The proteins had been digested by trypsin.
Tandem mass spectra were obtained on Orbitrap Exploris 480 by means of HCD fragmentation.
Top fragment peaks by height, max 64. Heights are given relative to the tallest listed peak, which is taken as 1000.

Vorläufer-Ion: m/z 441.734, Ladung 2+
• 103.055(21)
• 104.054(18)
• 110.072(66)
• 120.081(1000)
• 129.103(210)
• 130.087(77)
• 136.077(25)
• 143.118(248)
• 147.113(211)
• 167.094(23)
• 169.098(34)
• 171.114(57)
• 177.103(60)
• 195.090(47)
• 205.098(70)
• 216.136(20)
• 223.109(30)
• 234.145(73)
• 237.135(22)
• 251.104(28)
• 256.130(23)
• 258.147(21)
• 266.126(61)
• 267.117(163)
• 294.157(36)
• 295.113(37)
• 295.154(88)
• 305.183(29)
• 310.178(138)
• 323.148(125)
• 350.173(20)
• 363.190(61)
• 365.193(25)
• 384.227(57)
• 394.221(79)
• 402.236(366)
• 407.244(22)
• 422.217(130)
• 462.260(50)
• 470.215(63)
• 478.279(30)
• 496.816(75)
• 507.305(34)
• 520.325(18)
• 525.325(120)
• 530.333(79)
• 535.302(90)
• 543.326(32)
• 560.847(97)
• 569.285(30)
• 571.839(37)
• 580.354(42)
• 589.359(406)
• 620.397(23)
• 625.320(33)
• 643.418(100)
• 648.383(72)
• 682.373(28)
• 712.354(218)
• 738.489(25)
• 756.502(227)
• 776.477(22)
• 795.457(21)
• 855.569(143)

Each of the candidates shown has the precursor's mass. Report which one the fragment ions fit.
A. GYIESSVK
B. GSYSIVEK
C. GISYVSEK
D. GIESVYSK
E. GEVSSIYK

C
A count of matched b and y ions gives 1 for A, 1 for B, 7 for C, 4 for D and 2 for E.

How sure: 95%
Fragment matches: a2 (143.118), y6 (712.354), y1 (147.113), y1-18 (129.103), y1-17 (130.087), y3 (363.190), b2 (171.114), y4 (462.260), y5 (625.320), Imm-Y (136.077), b3 (258.147)
Further peaks fit a co-eluting peptide: FGAGHVLLKPASK/3 at m/z 442.26, with b2 (205.098), y2 (234.145), y3 (305.183), y4 (402.236), b5 (470.215), y5 (530.333), b6 (569.285), y6 (643.418), b7 (682.373), y7 (756.502), b8 (795.457), y8 (855.569)